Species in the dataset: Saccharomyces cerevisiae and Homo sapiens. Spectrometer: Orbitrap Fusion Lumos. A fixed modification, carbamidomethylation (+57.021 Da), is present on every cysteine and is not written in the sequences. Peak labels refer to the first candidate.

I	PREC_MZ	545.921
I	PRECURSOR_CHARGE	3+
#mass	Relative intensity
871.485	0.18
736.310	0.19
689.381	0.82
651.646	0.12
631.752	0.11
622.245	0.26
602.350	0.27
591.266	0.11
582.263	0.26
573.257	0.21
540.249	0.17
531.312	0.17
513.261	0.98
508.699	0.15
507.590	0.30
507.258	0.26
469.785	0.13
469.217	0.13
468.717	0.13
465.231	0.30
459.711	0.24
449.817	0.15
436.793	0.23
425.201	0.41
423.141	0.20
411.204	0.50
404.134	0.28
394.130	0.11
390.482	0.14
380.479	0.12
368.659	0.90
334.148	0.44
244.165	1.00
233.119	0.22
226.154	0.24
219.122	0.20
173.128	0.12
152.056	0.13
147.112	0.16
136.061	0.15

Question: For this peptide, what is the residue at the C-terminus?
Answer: K, that is, lysine.

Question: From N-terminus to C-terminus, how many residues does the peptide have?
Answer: 15 residues.

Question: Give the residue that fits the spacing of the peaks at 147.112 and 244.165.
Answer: The gap is 97.053, which matches proline (P), residue mass 97.053.

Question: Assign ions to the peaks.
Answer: 147.112 is y1 +K | 244.165 is y2 +P | 531.312 is y5 +SSL | 602.350 is y6 +A | 689.381 is y7 +S | 465.231 is b4 | 233.119 is b4²⁺ | 334.148 is b6²⁺ +SD | 226.154 is y2-H2O | 871.485 is y9-H3PO4 | 736.310 is b7-H3PO4 | 368.659 is b7-H3PO4²⁺ | 425.201 is b8-H3PO4²⁺ | 468.717 is b9-H3PO4²⁺ | 508.699 is b9-H2O²⁺ | 591.266 is b12-H3PO4²⁺ | 513.261 is precursor-H3PO4³⁺ | 540.249 is precursor-NH3³⁺ | 469.217 is b9-H3PO4²⁺ 13C

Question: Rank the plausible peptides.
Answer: GRNHSDS[Phospho]ISASSLPK, probability 90%; or GRNHS[Phospho]DSISASSLPK, probability 10%
These differ only in where the modification sits.